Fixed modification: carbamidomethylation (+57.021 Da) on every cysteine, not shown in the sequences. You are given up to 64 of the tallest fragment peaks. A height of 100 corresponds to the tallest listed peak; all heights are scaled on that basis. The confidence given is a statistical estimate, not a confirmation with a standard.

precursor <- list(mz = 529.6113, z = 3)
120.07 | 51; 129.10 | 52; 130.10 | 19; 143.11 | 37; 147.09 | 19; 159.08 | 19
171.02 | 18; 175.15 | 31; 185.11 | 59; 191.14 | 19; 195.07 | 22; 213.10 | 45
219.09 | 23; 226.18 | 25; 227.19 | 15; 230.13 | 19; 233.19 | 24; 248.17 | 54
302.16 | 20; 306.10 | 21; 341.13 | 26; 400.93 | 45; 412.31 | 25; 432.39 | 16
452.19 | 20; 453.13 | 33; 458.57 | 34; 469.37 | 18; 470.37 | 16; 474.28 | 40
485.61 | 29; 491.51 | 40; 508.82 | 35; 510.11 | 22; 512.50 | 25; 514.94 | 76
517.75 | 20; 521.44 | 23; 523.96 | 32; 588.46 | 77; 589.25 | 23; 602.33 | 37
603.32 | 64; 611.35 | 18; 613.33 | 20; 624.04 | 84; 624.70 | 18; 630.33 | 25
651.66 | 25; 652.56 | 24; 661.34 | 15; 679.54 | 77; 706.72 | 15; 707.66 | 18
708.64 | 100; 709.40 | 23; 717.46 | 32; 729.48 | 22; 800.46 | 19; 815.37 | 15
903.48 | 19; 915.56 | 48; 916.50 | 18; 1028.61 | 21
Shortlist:
  DPQAFLDAVRPETK (confidence 99%)
Chemical formula: C70H111N19O23
Calculated monoisotopic mass: 1585.8100 Da
Precursor error: +1.3 ppm
Explained intensity: 50%
Bond coverage: 12 of 13
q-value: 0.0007
Protein match: O-succinylhomoserine sulfhydrylase (metZ, A0ABU5LU80)
Precursor neutral mass: 1585.812 Da
Matched peaks:
y1	147.09
y2	248.17
y4	474.28
y5	630.33
y6	729.48
y7	800.46
y7^2+	400.93
y8	915.56
y8^2+	458.57
y8^3+	306.10
y9	1028.61
y9^2+	514.94
y10^2+	588.46
y11^2+	624.04
y13^3+	491.51
b2	213.10
b3	341.13
b4	412.31
y1-H2O	129.10
y2-H2O	230.13
y5-NH3	613.33
b2-H2O	195.07
b12-H2O^2+	661.34
a2	185.11
p-H2O^3+	523.96
imm. F	120.07
y8 isotope	916.50

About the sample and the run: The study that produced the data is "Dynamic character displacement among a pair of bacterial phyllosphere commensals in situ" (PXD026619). Species in the dataset: Rhizobium sp. Leaf68 and Sphingomonas sp. Leaf257. The sample was digested using trypsin. Fragmentation: HCD; instrument: Orbitrap Fusion. Fragment tolerance: 0.5 m/z.